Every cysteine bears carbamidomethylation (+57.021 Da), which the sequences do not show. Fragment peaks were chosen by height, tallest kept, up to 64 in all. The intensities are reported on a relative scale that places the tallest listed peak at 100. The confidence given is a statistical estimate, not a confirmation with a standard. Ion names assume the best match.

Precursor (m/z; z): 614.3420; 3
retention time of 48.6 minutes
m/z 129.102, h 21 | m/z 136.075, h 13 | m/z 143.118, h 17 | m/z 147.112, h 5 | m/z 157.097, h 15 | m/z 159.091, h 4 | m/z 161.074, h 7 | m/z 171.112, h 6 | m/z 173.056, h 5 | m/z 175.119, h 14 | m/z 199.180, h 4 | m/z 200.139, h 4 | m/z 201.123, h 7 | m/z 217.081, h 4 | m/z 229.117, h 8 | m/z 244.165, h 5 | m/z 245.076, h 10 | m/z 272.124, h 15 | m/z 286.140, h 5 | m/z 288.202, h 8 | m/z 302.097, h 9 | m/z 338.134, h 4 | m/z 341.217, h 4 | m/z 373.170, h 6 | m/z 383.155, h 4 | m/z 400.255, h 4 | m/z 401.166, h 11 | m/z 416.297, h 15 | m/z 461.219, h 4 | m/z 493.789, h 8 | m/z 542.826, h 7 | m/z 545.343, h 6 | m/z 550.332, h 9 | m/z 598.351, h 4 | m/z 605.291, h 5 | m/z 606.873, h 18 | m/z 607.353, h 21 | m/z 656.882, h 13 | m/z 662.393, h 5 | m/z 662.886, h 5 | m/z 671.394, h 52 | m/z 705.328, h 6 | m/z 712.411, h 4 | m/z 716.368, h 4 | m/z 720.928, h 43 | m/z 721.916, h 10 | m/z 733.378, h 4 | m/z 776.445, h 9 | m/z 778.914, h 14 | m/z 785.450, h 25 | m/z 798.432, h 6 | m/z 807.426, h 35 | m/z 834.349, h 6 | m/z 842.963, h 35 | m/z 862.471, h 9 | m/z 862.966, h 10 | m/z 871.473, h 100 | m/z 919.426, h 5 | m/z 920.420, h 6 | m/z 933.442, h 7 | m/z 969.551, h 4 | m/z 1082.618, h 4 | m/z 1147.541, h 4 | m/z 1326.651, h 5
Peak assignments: {"y1": 147.112, "y3": 416.297, "y4": 545.343, "y8(2+)": 493.789, "y9(2+)": 550.332, "y10(2+)": 606.873, "y11(2+)": 671.394, "y12(2+)": 720.928, "y13(2+)": 785.450, "y14(2+)": 842.963, "y15(2+)": 871.473, "b2": 157.097, "b3": 272.124, "b4": 401.166, "y3-17(2+)": 200.139, "y8-17": 969.551, "y11-18(2+)": 662.393, "y11-17(2+)": 662.886, "y12-17(2+)": 712.411, "y13-18(2+)": 776.445, "y15-18(2+)": 862.471, "y15-17(2+)": 862.966, "b4-18": 383.155, "a2": 129.102, "a4": 373.170, "internal IG-28": 143.118, "internal IG": 171.112, "internal GD": 173.056, "internal EV-28": 201.123, "internal DE-28": 217.081, "internal EV": 229.117, "internal DE": 245.076, "internal GDE": 302.097}
Call: VGDEVEIIGLRDEIRK (0.99)
Modified residues: none; Molecular formula: C79H137N23O27; Share of listed intensity explained: 68%; Cleavages seen: 11 of 15; Precursor neutral mass: 1840.004 Da

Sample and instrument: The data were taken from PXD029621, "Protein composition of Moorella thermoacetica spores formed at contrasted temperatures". The sample was taken from Moorella thermoacetica ATCC 39073. Conditions of this sample: strain: ATCC 39073; material: spores; treatment: sporulation at 55 °C; medium: meat liver agar; extract: total spore protein extract. Digestion enzyme: trypsin. MS2 spectra: HCD, acquired on Exactive Plus.